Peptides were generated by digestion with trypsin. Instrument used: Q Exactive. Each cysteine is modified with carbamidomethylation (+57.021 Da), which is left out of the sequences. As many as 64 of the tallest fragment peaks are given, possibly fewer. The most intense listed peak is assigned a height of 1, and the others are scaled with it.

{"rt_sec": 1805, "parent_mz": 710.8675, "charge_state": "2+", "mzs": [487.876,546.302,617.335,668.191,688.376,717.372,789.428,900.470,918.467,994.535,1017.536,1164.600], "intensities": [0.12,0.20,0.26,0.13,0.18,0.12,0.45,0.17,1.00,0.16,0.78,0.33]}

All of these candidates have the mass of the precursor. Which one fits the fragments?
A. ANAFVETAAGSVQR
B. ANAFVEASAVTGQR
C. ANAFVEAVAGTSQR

Option A, ANAFVETAAGSVQR.

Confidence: high, 99%
Matched peaks: 546.302 [y5]; 617.335 [y6]; 688.376 [y7]; 789.428 [y8]; 918.467 [y9]; 1017.536 [y10]; 1164.600 [y11]